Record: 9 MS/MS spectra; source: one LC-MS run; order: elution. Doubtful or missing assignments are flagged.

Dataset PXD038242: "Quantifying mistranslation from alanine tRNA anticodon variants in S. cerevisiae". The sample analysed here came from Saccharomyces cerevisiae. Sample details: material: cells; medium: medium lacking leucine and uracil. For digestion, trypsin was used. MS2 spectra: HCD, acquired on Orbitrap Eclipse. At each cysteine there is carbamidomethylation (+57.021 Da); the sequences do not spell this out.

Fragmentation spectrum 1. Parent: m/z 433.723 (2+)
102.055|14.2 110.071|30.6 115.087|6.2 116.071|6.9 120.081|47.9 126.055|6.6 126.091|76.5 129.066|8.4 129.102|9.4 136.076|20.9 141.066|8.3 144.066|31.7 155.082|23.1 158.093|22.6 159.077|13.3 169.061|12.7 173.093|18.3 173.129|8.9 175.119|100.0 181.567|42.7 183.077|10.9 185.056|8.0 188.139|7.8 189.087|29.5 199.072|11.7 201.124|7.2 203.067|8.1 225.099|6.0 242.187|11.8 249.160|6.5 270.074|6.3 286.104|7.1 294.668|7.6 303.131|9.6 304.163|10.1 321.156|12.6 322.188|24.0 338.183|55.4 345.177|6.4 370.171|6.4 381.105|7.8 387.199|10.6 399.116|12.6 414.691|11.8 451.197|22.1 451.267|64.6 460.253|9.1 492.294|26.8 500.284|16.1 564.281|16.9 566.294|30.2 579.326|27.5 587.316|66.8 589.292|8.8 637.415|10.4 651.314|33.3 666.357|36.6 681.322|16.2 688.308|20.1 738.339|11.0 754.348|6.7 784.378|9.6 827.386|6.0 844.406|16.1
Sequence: EASSK(ac)FR - probable
Mods: acetylation on K5; Bonds covered: 5 of 6; Taxon: Saccharomyces cerevisiae; Neutral mass: 865.431 Da
Ion assignments:
102.055|14.2 [a1] 110.071|30.6 [?] 115.087|6.2 [?] 116.071|6.9 [?] 120.081|47.9 [Imm-F] 126.055|6.6 [?] 126.091|76.5 [Imm-K(ac)-17] 129.066|8.4 [?] 129.102|9.4 [?] 136.076|20.9 [?] 141.066|8.3 [?] 144.066|31.7 [?] 155.082|23.1 [?] 158.093|22.6 [y1-17] 159.077|13.3 [?] 169.061|12.7 [?] 173.093|18.3 [a2] 173.129|8.9 [?] 175.119|100.0 [y1] 181.567|42.7 [?] 183.077|10.9 [b2-18] 185.056|8.0 [?] 188.139|7.8 [?] 189.087|29.5 [?] 199.072|11.7 [?] 201.124|7.2 [?] 203.067|8.1 [?] 225.099|6.0 [?] 242.187|11.8 [?] 249.160|6.5 [?] 270.074|6.3 [?] 286.104|7.1 [?] 294.668|7.6 [?] 303.131|9.6 [?] 304.163|10.1 [?] 321.156|12.6 [?] 322.188|24.0 [y2] 338.183|55.4 [?] 345.177|6.4 [internal SSK(ac)] 370.171|6.4 [?] 381.105|7.8 [?] 387.199|10.6 [?] 399.116|12.6 [?] 414.691|11.8 [?] 451.197|22.1 [?] 451.267|64.6 [?] 460.253|9.1 [?] 492.294|26.8 [y3] 500.284|16.1 [?] 564.281|16.9 [?] 566.294|30.2 [?] 579.326|27.5 [y4] 587.316|66.8 [?] 589.292|8.8 [?] 637.415|10.4 [?] 651.314|33.3 [?] 666.357|36.6 [y5] 681.322|16.2 [?] 688.308|20.1 [?] 738.339|11.0 [?] 754.348|6.7 [?] 784.378|9.6 [?] 827.386|6.0 [?] 844.406|16.1 [?]

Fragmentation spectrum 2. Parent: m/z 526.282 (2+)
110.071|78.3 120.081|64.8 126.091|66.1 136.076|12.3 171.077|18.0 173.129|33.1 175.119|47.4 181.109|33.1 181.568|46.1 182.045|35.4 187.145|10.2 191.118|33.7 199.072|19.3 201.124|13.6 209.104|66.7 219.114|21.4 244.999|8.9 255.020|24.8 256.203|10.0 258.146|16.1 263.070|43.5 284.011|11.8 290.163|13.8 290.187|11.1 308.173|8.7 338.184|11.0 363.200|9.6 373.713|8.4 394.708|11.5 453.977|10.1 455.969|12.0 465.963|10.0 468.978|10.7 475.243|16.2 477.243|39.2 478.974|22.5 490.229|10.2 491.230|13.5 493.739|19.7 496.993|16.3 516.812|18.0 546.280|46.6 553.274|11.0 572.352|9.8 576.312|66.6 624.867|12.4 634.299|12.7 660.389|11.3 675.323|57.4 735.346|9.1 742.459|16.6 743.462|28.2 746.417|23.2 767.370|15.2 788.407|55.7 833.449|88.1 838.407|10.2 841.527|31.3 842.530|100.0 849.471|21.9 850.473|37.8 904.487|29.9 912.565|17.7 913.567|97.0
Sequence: FASK(ac)VNSTR - confident
Mods: acetylation on K4; Bonds covered: 7 of 8; Taxon: Saccharomyces cerevisiae; Neutral mass: 1050.549 Da
Ion assignments:
110.071|78.3 [?] 120.081|64.8 [Imm-F] 126.091|66.1 [Imm-K(ac)-17] 136.076|12.3 [?] 171.077|18.0 [?] 173.129|33.1 [?] 175.119|47.4 [y1] 181.109|33.1 [?] 181.568|46.1 [?] 182.045|35.4 [?] 187.145|10.2 [?] 191.118|33.7 [a2] 199.072|19.3 [?] 201.124|13.6 [?] 209.104|66.7 [?] 219.114|21.4 [b2] 244.999|8.9 [?] 255.020|24.8 [?] 256.203|10.0 [?] 258.146|16.1 [?] 263.070|43.5 [?] 284.011|11.8 [?] 290.163|13.8 [?] 290.187|11.1 [?] 308.173|8.7 [?] 338.184|11.0 [?] 363.200|9.6 [y3] 373.713|8.4 [y6^2] 394.708|11.5 [?] 453.977|10.1 [?] 455.969|12.0 [?] 465.963|10.0 [?] 468.978|10.7 [?] 475.243|16.2 [?] 477.243|39.2 [y4] 478.974|22.5 [?] 490.229|10.2 [?] 491.230|13.5 [?] 493.739|19.7 [?] 496.993|16.3 [?] 516.812|18.0 [?] 546.280|46.6 [?] 553.274|11.0 [?] 572.352|9.8 [?] 576.312|66.6 [y5] 624.867|12.4 [?] 634.299|12.7 [?] 660.389|11.3 [?] 675.323|57.4 [?] 735.346|9.1 [?] 742.459|16.6 [?] 743.462|28.2 [?] 746.417|23.2 [y6] 767.370|15.2 [?] 788.407|55.7 [?] 833.449|88.1 [y7] 838.407|10.2 [?] 841.527|31.3 [?] 842.530|100.0 [?] 849.471|21.9 [?] 850.473|37.8 [?] 904.487|29.9 [y8] 912.565|17.7 [?] 913.567|97.0 [?]
Further peaks fit a co-eluting peptide: DM(ox)IEAHYR, 2+, precursor 525.74. Ions: b2 263.070, y2 338.184, y3 475.243, y4 546.280, y5 675.323, y6 788.407

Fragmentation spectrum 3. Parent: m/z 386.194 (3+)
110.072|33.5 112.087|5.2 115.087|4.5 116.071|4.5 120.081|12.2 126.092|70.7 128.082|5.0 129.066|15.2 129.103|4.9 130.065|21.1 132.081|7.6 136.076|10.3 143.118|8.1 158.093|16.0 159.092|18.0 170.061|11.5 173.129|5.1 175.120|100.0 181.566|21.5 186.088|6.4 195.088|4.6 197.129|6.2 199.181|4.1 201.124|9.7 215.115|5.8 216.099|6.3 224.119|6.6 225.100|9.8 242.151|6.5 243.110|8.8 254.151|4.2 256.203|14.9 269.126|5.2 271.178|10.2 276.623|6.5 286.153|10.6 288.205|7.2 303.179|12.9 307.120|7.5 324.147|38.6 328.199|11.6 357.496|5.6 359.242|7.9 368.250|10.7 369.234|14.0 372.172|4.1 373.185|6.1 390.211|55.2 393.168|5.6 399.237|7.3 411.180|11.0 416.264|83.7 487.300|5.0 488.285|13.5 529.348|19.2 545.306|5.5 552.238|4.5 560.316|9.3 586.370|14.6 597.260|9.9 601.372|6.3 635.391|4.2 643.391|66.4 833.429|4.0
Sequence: WHSWK(ac)SQR - probable
Mods: acetylation on K5; Bonds covered: 6 of 7; Taxon: Saccharomyces cerevisiae; Neutral mass: 1155.560 Da
Ion assignments:
110.072|33.5 [Imm-H] 112.087|5.2 [Imm-R-17] 115.087|4.5 [?] 116.071|4.5 [?] 120.081|12.2 [?] 126.092|70.7 [Imm-K(ac)-17] 128.082|5.0 [?] 129.066|15.2 [?] 129.103|4.9 [?] 130.065|21.1 [?] 132.081|7.6 [?] 136.076|10.3 [?] 143.118|8.1 [Imm-K(ac)] 158.093|16.0 [y1-17] 159.092|18.0 [Imm-W] 170.061|11.5 [?] 173.129|5.1 [?] 175.120|100.0 [y1] 181.566|21.5 [?] 186.088|6.4 [?] 195.088|4.6 [?] 197.129|6.2 [?] 199.181|4.1 [?] 201.124|9.7 [?] 215.115|5.8 [?] 216.099|6.3 [?] 224.119|6.6 [?] 225.100|9.8 [?] 242.151|6.5 [?] 243.110|8.8 [?] 254.151|4.2 [?] 256.203|14.9 [?] 269.126|5.2 [?] 271.178|10.2 [?] 276.623|6.5 [?] 286.153|10.6 [y2-17] 288.205|7.2 [?] 303.179|12.9 [y2] 307.120|7.5 [?] 324.147|38.6 [b2] 328.199|11.6 [?] 357.496|5.6 [?] 359.242|7.9 [?] 368.250|10.7 [?] 369.234|14.0 [?] 372.172|4.1 [?] 373.185|6.1 [y3-17] 390.211|55.2 [y3] 393.168|5.6 [b3-18] 399.237|7.3 [?] 411.180|11.0 [b3] 416.264|83.7 [?] 487.300|5.0 [?] 488.285|13.5 [?] 529.348|19.2 [?] 545.306|5.5 [?] 552.238|4.5 [?] 560.316|9.3 [y4] 586.370|14.6 [?] 597.260|9.9 [b4] 601.372|6.3 [?] 635.391|4.2 [?] 643.391|66.4 [?] 833.429|4.0 [y6]
Further peaks fit a co-eluting peptide: GAGGIGALR, 2+, precursor 386.23. Ions: b2 129.066, b3 186.088, b4 243.110, y2 288.205, y3 359.242, y4 416.264, y5 529.348, y6 586.370, y7 643.391

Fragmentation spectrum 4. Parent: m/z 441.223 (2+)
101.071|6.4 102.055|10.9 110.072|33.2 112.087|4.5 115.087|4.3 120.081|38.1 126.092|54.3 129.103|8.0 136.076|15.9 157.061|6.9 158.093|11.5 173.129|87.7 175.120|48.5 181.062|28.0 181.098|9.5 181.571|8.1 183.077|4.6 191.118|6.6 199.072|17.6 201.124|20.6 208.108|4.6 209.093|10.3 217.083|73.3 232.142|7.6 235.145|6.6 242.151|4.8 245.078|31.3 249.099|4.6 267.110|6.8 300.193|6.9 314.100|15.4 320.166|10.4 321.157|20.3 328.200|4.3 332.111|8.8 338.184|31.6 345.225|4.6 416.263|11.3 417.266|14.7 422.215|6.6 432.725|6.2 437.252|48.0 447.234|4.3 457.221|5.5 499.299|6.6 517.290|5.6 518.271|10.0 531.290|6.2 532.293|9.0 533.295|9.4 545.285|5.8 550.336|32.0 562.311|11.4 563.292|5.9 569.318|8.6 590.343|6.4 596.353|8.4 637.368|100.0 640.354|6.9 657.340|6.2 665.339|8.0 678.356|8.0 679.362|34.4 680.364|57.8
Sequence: DESLVYR - probable
Mods: none; Bonds covered: 5 of 6; Taxon: Saccharomyces cerevisiae; Neutral mass: 880.431 Da
Ion assignments:
101.071|6.4 [?] 102.055|10.9 [Imm-E] 110.072|33.2 [?] 112.087|4.5 [Imm-R-17] 115.087|4.3 [?] 120.081|38.1 [?] 126.092|54.3 [?] 129.103|8.0 [?] 136.076|15.9 [Imm-Y] 157.061|6.9 [?] 158.093|11.5 [y1-17] 173.129|87.7 [?] 175.120|48.5 [y1] 181.062|28.0 [?] 181.098|9.5 [?] 181.571|8.1 [?] 183.077|4.6 [?] 191.118|6.6 [?] 199.072|17.6 [?] 201.124|20.6 [?] 208.108|4.6 [?] 209.093|10.3 [?] 217.083|73.3 [a2] 232.142|7.6 [?] 235.145|6.6 [?] 242.151|4.8 [?] 245.078|31.3 [b2] 249.099|4.6 [?] 267.110|6.8 [?] 300.193|6.9 [internal SLV] 314.100|15.4 [b3-18] 320.166|10.4 [?] 321.157|20.3 [y2-17] 328.200|4.3 [?] 332.111|8.8 [b3] 338.184|31.6 [y2] 345.225|4.6 [?] 416.263|11.3 [?] 417.266|14.7 [?] 422.215|6.6 [?] 432.725|6.2 [?] 437.252|48.0 [y3] 447.234|4.3 [?] 457.221|5.5 [?] 499.299|6.6 [?] 517.290|5.6 [?] 518.271|10.0 [?] 531.290|6.2 [?] 532.293|9.0 [?] 533.295|9.4 [?] 545.285|5.8 [?] 550.336|32.0 [y4] 562.311|11.4 [?] 563.292|5.9 [?] 569.318|8.6 [?] 590.343|6.4 [?] 596.353|8.4 [?] 637.368|100.0 [y5] 640.354|6.9 [?] 657.340|6.2 [?] 665.339|8.0 [?] 678.356|8.0 [?] 679.362|34.4 [?] 680.364|57.8 [?]

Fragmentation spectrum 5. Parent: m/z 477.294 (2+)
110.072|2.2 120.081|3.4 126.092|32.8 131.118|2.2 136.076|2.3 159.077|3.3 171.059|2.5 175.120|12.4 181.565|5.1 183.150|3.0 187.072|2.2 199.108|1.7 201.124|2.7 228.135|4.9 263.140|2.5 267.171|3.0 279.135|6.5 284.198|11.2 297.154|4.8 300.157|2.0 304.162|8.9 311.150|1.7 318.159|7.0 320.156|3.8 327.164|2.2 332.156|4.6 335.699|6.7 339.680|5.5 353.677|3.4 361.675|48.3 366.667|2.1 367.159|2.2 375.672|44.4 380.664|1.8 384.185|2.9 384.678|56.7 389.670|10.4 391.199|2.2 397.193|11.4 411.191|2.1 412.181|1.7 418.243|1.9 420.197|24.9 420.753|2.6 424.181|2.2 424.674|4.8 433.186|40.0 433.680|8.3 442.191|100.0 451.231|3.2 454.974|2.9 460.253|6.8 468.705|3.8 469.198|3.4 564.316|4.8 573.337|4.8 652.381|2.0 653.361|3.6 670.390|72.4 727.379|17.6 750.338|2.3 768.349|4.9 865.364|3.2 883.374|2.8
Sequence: LK(ac)PLGLDR - probable
Mods: acetylation on K2; Bonds covered: 5 of 7; Taxon: Saccharomyces cerevisiae; Neutral mass: 952.573 Da
Ion assignments:
110.072|2.2 [?] 120.081|3.4 [?] 126.092|32.8 [Imm-K(ac)-17] 131.118|2.2 [?] 136.076|2.3 [?] 159.077|3.3 [?] 171.059|2.5 [?] 175.120|12.4 [y1] 181.565|5.1 [?] 183.150|3.0 [?] 187.072|2.2 [?] 199.108|1.7 [?] 201.124|2.7 [?] 228.135|4.9 [?] 263.140|2.5 [?] 267.171|3.0 [b2-17] 279.135|6.5 [?] 284.198|11.2 [b2] 297.154|4.8 [?] 300.157|2.0 [?] 304.162|8.9 [?] 311.150|1.7 [?] 318.159|7.0 [?] 320.156|3.8 [?] 327.164|2.2 [?] 332.156|4.6 [?] 335.699|6.7 [y6^2] 339.680|5.5 [?] 353.677|3.4 [?] 361.675|48.3 [?] 366.667|2.1 [?] 367.159|2.2 [?] 375.672|44.4 [?] 380.664|1.8 [?] 384.185|2.9 [?] 384.678|56.7 [?] 389.670|10.4 [?] 391.199|2.2 [?] 397.193|11.4 [?] 411.191|2.1 [?] 412.181|1.7 [?] 418.243|1.9 [?] 420.197|24.9 [?] 420.753|2.6 [y7^2] 424.181|2.2 [?] 424.674|4.8 [?] 433.186|40.0 [?] 433.680|8.3 [?] 442.191|100.0 [?] 451.231|3.2 [?] 454.974|2.9 [?] 460.253|6.8 [y4] 468.705|3.8 [?] 469.198|3.4 [?] 564.316|4.8 [?] 573.337|4.8 [y5] 652.381|2.0 [y6-18] 653.361|3.6 [y6-17] 670.390|72.4 [y6] 727.379|17.6 [?] 750.338|2.3 [?] 768.349|4.9 [?] 865.364|3.2 [?] 883.374|2.8 [?]

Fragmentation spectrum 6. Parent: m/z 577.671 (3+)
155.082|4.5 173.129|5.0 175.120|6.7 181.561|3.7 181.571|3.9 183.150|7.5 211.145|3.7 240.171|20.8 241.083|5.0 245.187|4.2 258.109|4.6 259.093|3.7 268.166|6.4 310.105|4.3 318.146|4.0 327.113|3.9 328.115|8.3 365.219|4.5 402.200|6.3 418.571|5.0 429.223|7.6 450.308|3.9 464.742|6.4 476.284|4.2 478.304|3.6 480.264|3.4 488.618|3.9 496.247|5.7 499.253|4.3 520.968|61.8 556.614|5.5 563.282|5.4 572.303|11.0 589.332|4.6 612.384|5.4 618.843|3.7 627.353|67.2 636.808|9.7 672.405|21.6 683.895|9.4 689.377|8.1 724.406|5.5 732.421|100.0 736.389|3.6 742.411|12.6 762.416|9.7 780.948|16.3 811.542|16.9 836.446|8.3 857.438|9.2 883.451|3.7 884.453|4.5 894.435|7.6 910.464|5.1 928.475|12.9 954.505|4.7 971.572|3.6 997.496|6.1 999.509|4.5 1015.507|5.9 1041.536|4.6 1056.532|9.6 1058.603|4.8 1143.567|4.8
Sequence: K(ac)PPLPTNIEITRPGR - probable
Mods: acetylation on K1; Bonds covered: 5 of 14; Taxon: Saccharomyces cerevisiae; Neutral mass: 1729.991 Da
Ion assignments:
155.082|4.5 [?] 173.129|5.0 [?] 175.120|6.7 [y1] 181.561|3.7 [?] 181.571|3.9 [?] 183.150|7.5 [?] 211.145|3.7 [?] 240.171|20.8 [a2] 241.083|5.0 [?] 245.187|4.2 [?] 258.109|4.6 [?] 259.093|3.7 [?] 268.166|6.4 [b2] 310.105|4.3 [?] 318.146|4.0 [?] 327.113|3.9 [?] 328.115|8.3 [?] 365.219|4.5 [b3] 402.200|6.3 [?] 418.571|5.0 [?] 429.223|7.6 [?] 450.308|3.9 [a4] 464.742|6.4 [?] 476.284|4.2 [?] 478.304|3.6 [b4] 480.264|3.4 [?] 488.618|3.9 [y13^3] 496.247|5.7 [?] 499.253|4.3 [?] 520.968|61.8 [y14^3] 556.614|5.5 [?] 563.282|5.4 [?] 572.303|11.0 [?] 589.332|4.6 [?] 612.384|5.4 [?] 618.843|3.7 [y11-17^2] 627.353|67.2 [y11^2] 636.808|9.7 [?] 672.405|21.6 [?] 683.895|9.4 [y12^2] 689.377|8.1 [?] 724.406|5.5 [?] 732.421|100.0 [y13^2] 736.389|3.6 [?] 742.411|12.6 [?] 762.416|9.7 [?] 780.948|16.3 [y14^2] 811.542|16.9 [?] 836.446|8.3 [?] 857.438|9.2 [?] 883.451|3.7 [?] 884.453|4.5 [?] 894.435|7.6 [?] 910.464|5.1 [?] 928.475|12.9 [?] 954.505|4.7 [?] 971.572|3.6 [?] 997.496|6.1 [?] 999.509|4.5 [?] 1015.507|5.9 [?] 1041.536|4.6 [?] 1056.532|9.6 [?] 1058.603|4.8 [?] 1143.567|4.8 [?]

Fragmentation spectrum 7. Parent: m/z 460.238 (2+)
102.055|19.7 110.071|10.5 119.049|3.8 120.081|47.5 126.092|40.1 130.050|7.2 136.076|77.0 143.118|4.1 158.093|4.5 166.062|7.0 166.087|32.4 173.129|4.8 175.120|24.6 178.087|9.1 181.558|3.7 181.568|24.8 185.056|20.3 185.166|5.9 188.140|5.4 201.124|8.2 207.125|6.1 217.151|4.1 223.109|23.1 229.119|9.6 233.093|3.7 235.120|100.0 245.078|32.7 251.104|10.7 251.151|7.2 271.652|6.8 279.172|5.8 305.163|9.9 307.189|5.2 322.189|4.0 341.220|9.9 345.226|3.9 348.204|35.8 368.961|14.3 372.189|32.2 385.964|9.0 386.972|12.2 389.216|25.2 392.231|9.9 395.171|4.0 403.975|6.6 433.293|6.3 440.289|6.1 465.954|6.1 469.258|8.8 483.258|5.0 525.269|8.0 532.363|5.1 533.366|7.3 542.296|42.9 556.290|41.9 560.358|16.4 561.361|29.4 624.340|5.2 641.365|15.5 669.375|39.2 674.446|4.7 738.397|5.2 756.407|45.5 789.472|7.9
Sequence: YSISFFR - probable; YSLSFFR - unlikely
Leucine and isoleucine cannot be told apart here.
Mods: none; Bonds covered: 6 of 6; Neutral mass: 918.461 Da
Ion assignments (top candidate):
102.055|19.7 [?] 110.071|10.5 [?] 119.049|3.8 [?] 120.081|47.5 [Imm-F] 126.092|40.1 [?] 130.050|7.2 [?] 136.076|77.0 [Imm-Y] 143.118|4.1 [?] 158.093|4.5 [y1-17] 166.062|7.0 [?] 166.087|32.4 [?] 173.129|4.8 [?] 175.120|24.6 [y1] 178.087|9.1 [?] 181.558|3.7 [?] 181.568|24.8 [?] 185.056|20.3 [?] 185.166|5.9 [?] 188.140|5.4 [?] 201.124|8.2 [?] 207.125|6.1 [?] 217.151|4.1 [?] 223.109|23.1 [a2] 229.119|9.6 [?] 233.093|3.7 [b2-18] 235.120|100.0 [?] 245.078|32.7 [?] 251.104|10.7 [b2] 251.151|7.2 [?] 271.652|6.8 [?] 279.172|5.8 [?] 305.163|9.9 [y2-17] 307.189|5.2 [?] 322.189|4.0 [y2] 341.220|9.9 [?] 345.226|3.9 [?] 348.204|35.8 [?] 368.961|14.3 [?] 372.189|32.2 [?] 385.964|9.0 [?] 386.972|12.2 [?] 389.216|25.2 [?] 392.231|9.9 [?] 395.171|4.0 [?] 403.975|6.6 [?] 433.293|6.3 [?] 440.289|6.1 [?] 465.954|6.1 [?] 469.258|8.8 [y3] 483.258|5.0 [?] 525.269|8.0 [?] 532.363|5.1 [?] 533.366|7.3 [?] 542.296|42.9 [?] 556.290|41.9 [y4] 560.358|16.4 [?] 561.361|29.4 [?] 624.340|5.2 [?] 641.365|15.5 [?] 669.375|39.2 [y5] 674.446|4.7 [?] 738.397|5.2 [y6-18] 756.407|45.5 [y6] 789.472|7.9 [?]

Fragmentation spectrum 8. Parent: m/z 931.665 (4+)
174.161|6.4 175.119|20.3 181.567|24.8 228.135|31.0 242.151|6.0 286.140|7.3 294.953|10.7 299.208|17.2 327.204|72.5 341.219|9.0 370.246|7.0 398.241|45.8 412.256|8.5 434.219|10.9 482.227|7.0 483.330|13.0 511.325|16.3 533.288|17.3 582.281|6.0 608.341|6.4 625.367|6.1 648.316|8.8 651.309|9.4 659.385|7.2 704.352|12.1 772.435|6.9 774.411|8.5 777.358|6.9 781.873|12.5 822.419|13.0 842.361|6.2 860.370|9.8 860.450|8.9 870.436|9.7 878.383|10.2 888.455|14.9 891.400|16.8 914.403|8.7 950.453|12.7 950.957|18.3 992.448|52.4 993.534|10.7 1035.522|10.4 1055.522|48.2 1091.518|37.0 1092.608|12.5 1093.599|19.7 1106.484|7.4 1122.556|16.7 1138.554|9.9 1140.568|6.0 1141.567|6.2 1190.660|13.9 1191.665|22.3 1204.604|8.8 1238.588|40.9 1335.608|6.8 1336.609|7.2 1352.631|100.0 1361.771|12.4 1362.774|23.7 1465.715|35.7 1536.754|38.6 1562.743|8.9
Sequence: CECIEGFAGDDCSLPLCGGLSPDESGNK(ac)DRPIR - possible
Neutral mass: 3722.631 Da
Ion assignments:
174.161|6.4 [?] 175.119|20.3 [y1] 181.567|24.8 [?] 228.135|31.0 [?] 242.151|6.0 [?] 286.140|7.3 [?] 294.953|10.7 [?] 299.208|17.2 [?] 327.204|72.5 [?] 341.219|9.0 [?] 370.246|7.0 [?] 398.241|45.8 [?] 412.256|8.5 [?] 434.219|10.9 [?] 482.227|7.0 [?] 483.330|13.0 [?] 511.325|16.3 [?] 533.288|17.3 [?] 582.281|6.0 [?] 608.341|6.4 [?] 625.367|6.1 [?] 648.316|8.8 [?] 651.309|9.4 [?] 659.385|7.2 [?] 704.352|12.1 [y12-18^2] 772.435|6.9 [?] 774.411|8.5 [?] 777.358|6.9 [?] 781.873|12.5 [?] 822.419|13.0 [?] 842.361|6.2 [?] 860.370|9.8 [?] 860.450|8.9 [?] 870.436|9.7 [y16^2] 878.383|10.2 [?] 888.455|14.9 [?] 891.400|16.8 [?] 914.403|8.7 [?] 950.453|12.7 [y17^2] 950.957|18.3 [y17^2 M+1] 992.448|52.4 [?] 993.534|10.7 [?] 1035.522|10.4 [?] 1055.522|48.2 [y19^2] 1091.518|37.0 [?] 1092.608|12.5 [?] 1093.599|19.7 [?] 1106.484|7.4 [?] 1122.556|16.7 [?] 1138.554|9.9 [?] 1140.568|6.0 [?] 1141.567|6.2 [?] 1190.660|13.9 [?] 1191.665|22.3 [?] 1204.604|8.8 [?] 1238.588|40.9 [?] 1335.608|6.8 [?] 1336.609|7.2 [?] 1352.631|100.0 [?] 1361.771|12.4 [?] 1362.774|23.7 [?] 1465.715|35.7 [?] 1536.754|38.6 [?] 1562.743|8.9 [?]

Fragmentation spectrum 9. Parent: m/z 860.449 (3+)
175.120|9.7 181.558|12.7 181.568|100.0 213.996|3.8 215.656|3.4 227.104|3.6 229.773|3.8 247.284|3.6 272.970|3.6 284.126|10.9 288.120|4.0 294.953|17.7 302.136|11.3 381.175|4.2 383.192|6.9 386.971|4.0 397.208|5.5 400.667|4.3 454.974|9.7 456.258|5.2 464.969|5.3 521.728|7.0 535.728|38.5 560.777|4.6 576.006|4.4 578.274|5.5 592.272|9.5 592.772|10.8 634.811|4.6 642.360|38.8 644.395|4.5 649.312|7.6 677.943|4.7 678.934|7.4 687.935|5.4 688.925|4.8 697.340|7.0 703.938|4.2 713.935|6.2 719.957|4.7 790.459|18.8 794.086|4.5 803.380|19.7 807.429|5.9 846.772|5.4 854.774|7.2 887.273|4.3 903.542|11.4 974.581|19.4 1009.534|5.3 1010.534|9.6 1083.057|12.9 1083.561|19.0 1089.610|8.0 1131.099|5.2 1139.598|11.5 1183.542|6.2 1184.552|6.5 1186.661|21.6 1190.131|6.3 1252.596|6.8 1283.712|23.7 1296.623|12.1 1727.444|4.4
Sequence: unidentified
Neutral mass: 2578.325 Da